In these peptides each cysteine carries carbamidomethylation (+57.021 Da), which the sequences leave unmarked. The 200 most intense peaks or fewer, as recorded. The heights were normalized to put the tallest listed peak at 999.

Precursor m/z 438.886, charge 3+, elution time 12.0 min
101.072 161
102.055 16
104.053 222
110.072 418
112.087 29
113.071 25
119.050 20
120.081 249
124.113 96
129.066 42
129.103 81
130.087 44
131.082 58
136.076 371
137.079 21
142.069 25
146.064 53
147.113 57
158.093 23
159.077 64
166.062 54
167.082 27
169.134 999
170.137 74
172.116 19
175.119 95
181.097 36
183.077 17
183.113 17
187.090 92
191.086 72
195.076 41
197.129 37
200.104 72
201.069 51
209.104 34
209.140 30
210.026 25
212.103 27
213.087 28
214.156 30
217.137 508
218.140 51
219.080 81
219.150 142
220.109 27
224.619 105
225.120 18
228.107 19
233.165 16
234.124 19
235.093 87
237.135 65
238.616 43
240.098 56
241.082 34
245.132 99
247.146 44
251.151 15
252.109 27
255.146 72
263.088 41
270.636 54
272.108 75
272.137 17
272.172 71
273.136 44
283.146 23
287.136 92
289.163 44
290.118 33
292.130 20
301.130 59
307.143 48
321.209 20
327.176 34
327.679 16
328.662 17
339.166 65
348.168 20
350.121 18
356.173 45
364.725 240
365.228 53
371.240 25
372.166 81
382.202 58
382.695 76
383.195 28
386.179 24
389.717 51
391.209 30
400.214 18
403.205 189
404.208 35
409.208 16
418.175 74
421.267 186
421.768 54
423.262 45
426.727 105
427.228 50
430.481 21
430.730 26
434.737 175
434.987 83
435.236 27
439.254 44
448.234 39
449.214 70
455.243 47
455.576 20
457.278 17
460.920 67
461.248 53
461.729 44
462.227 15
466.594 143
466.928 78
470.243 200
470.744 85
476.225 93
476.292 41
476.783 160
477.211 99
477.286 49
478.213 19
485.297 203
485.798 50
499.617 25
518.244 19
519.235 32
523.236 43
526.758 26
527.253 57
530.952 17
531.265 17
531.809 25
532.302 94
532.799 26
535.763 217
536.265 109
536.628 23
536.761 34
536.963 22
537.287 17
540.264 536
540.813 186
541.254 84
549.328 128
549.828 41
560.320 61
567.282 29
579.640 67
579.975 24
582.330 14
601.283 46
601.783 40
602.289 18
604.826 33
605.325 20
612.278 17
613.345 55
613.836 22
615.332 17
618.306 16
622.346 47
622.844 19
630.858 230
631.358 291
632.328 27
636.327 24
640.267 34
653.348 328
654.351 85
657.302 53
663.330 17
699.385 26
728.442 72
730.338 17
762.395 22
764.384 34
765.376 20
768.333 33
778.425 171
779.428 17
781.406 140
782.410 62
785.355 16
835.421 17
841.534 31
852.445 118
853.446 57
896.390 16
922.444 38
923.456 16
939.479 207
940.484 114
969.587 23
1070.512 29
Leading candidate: LMMSAQIHNNR
Assignment confidence: firm, 99%
Theoretical neutral mass: 1313.6333 Da
Bond coverage: 10 of 10
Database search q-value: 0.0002
From protein: Gametocyte surface protein P230 (PFS230, P68874)
Observed mass: 1313.636 Da
Marked peaks: 540.264 [y4]; 217.137 [a2]; 110.072 [immonium H]; 653.348 [y5]; 104.053 [immonium M]; 535.763 [y9++]; 939.479 [y8]; 470.243 [y8++]; 403.205 [y3]; 101.072 [immonium Q]; 781.406 [y6]; 852.445 [y7]; 940.484 [y8 isotope]; 536.265 [y9++ isotope]; 426.727 [y7++]; 245.132 [b2]; 175.119 [y1]; 287.136 [internal SAQ]; 654.351 [y5 isotope]; 470.744 [y8++ isotope]; 382.695 [y6-NH3++]; 272.108 [internal MSA-H2O]; 418.175 [internal MSAQ]; 782.410 [y6 isotope]; 527.253 [y9-NH3++]; 853.446 [y7 isotope]; 270.636 [y4++]; 218.140 [a2 isotope]; 427.228 [y7++ isotope]; 601.283 [y10++]; 289.163 [y2]; 461.729 [y8-NH3++]; 523.236 [y4-NH3]; 601.783 [y10++ isotope]; 922.444 [y8-NH3]; 404.208 [y3 isotope]; 327.176 [y5++]; 764.384 [y6-NH3]; 290.118 [internal MSA]; 391.209 [y6++]; 1070.512 [y9]; 112.087 [immonium R-NH3]; 383.195 [y6-NH3++ isotope]; 526.758 [y9-H2O++]; 386.179 [y3-NH3]; 636.327 [y5-NH3]; 158.093 [y1-NH3]; 602.289 [y10++ 2nd isotope]; 350.121 [internal MMS]; 272.137 [y2-NH3]; 835.421 [y7-NH3]; 327.679 [y5++ isotope]; 462.227 [y8-NH3++ isotope]

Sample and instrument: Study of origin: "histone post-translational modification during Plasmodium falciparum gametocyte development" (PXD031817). The sample was sourced from Plasmodium falciparum 3D7. The study characterizes histone post-translational modifications in Plasmodium falciparum gametocytes across development. Histones were extracted from early (day 4, stage II), middle (day 8, stage III-IV) and late (day 12, stage V) gametocytes and analysed by mass spectrometry. The sample: strain: 3D7; material: gametocytes; extract: acid-extracted histones, in-gel digest. Protein digestion was performed with trypsin. Acquisition instrument: Q Exactive Plus.